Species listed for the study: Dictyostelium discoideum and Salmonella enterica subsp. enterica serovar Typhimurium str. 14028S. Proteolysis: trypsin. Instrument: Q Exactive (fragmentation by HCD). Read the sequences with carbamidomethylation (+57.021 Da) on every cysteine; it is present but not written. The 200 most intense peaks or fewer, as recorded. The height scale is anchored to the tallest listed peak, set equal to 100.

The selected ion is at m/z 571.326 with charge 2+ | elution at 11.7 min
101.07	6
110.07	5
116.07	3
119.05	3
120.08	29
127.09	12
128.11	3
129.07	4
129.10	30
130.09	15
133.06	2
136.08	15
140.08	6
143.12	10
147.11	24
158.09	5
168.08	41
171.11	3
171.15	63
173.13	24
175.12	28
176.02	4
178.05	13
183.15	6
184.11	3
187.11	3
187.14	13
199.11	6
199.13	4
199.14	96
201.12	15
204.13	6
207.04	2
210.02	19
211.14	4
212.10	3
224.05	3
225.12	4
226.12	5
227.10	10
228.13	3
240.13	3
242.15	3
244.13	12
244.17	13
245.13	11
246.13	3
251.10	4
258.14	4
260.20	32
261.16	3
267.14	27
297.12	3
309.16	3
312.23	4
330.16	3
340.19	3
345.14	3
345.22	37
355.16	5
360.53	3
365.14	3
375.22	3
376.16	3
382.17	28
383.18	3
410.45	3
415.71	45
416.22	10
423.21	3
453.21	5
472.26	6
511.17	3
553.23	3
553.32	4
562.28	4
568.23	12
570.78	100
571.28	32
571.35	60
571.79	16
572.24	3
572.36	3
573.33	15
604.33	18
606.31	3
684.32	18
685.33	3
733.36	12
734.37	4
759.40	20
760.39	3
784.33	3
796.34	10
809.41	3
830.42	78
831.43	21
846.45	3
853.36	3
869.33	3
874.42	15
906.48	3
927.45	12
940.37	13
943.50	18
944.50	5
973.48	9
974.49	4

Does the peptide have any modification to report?
None.

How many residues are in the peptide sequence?
Residue count: 11.

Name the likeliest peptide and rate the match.
  VVLPEGATDIK (99%)

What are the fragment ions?
mz,ion
129.10,y1-H2O
130.09,y1-NH3
147.11,y1
171.15,a2
199.14,b2
260.20,y2
312.23,b3
330.16,internal TDI
340.19,internal LPE
345.14,internal GATD
355.16,internal PEGA
375.22,y3
415.71,y8²⁺
416.22,y8²⁺ M+1
472.26,y9²⁺
604.33,y6
733.36,y7
830.42,y8
831.43,y8 M+1
943.50,y9
944.50,y9 M+1

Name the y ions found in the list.
y1, y2, y3, y6, y7, y8 and y9.

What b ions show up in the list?
b2 and b3.